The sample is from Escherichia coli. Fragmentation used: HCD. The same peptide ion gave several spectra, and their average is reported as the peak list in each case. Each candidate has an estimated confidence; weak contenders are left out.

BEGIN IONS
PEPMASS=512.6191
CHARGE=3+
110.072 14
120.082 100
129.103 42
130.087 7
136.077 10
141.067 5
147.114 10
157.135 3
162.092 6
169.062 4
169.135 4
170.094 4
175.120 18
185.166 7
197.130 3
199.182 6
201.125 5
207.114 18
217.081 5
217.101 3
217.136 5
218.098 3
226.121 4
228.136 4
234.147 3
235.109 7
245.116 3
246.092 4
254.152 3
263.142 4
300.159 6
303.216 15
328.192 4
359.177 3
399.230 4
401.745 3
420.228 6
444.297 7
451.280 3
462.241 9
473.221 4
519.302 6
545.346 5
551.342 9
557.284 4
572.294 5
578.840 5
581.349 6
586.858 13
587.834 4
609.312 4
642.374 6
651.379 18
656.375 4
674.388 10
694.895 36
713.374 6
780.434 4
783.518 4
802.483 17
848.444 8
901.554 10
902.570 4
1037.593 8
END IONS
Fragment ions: 120.082 = imm. F, 175.120 = y1, 201.125 = int SL, 207.114 = a2, 217.081 = int SE, 217.101 = b2-H2O, 235.109 = b2, 303.216 = y2, 401.745 = y6++, 451.280 = y7++, 545.346 = y4, 551.342 = y9++, 586.858 = y10++, 642.374 = y11-H2O++, 651.379 = y11++, 656.375 = y5-H2O, 674.388 = y5, 694.895 = y12++, 802.483 = y6, 901.554 = y7, 902.570 = y7 13C
ID: FSEASLVKELEKR (0.99)
Chemical formula: C68H114N18O22
Calculated monoisotopic mass: 1534.8355 Da
Organism: Escherichia coli
Residues the ladder does not order: S5-L6, L10-E11